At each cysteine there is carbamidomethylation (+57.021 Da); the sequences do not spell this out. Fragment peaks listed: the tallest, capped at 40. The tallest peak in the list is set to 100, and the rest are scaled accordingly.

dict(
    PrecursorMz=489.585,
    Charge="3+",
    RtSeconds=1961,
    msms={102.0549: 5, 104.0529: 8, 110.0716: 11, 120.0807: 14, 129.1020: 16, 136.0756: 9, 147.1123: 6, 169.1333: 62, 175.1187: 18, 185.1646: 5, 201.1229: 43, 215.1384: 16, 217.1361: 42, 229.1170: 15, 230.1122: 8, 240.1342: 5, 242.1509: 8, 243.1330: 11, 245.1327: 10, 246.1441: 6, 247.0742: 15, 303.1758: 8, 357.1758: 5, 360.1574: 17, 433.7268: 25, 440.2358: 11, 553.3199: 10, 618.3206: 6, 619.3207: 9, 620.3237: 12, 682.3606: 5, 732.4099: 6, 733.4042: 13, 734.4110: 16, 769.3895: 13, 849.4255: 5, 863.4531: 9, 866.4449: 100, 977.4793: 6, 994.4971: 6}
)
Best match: IMDIQPSELHQR, firm
Mods: none
Monoisotopic mass: 1465.7347 Da
Cleavages seen: 10 of 11
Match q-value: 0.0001
Protein: fructose-bisphosphatase (TGGT1_247510, A0A125YGG2)
Location: 332-343
Organism: Toxoplasma gondii
Stretches of unproven order: I1-M2
Peak annotations:
y1+ 175.1187
y2+ 303.1758
y3+ 440.2358
y4+ 553.3199
y5+ 682.3606
y6+ 769.3895
y7+ 866.4449
y7++ 433.7268
y8+ 994.4971
b2+ 245.1327
b3+ 360.1574
y7-NH3+ 849.4255
y8-NH3+ 977.4793
a2+ 217.1361
internal-DI-CO 201.1229
internal-EL-CO 215.1384
internal-DI 229.1170
internal-IQ 242.1509
internal-EL 243.1330
internal-MD 247.0742
internal-DIQ 357.1758
imm(E) 102.0549
imm(M) 104.0529
imm(H) 110.0716

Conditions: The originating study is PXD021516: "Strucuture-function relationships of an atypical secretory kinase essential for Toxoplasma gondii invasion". The sample derives from Toxoplasma gondii GT1. Proteins were digested with trypsin. The peptides were measured on Q Exactive Plus.